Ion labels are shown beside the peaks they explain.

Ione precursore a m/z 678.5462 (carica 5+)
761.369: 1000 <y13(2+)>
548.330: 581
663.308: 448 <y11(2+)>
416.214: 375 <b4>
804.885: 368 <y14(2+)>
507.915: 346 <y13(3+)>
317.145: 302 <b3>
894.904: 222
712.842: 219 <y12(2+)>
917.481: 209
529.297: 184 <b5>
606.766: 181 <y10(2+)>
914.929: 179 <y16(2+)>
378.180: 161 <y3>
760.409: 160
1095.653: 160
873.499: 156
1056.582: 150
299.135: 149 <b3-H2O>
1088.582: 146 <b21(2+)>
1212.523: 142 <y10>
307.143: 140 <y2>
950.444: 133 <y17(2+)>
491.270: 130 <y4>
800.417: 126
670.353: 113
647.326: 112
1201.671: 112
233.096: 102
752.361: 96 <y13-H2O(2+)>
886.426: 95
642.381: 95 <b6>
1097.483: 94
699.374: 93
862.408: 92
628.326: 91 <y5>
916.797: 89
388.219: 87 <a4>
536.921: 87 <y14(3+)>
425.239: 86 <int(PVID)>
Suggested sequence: TSQVIILNHPGQISAGYSPVIDC[+57.0215]HTAHIAC[+57.0215]K with an M+1 precursor
Certainty: 0.90
Not ruled out: n/a
Modified residues: carbamidomethylation on C23 and carbamidomethylation on C30 | Theoretical neutral mass: 3386.6864 Da | Protein: Elongation factor 1-alpha 2 (EEF1A2, Q05639) | Position in protein: 341-371 | Taxon: Homo sapiens | Order not shown by the fragments: T1-Q3, L7-S14, G16-Y17, D22-A26, C30-K31

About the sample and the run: Origin (species): Homo sapiens. Sample conditions: strain: HCA2-hTert; material: primary fibroblasts; genotype: ATG5 knockout; treatment: heavy SILAC labeling (13C6 Arg, 13C6 Lys); time: 4 days of labeling; medium: SILAC MEM with 15% dialyzed FBS; setting: confluent quiescent culture; fraction: 7. The data were collected using HCD fragmentation.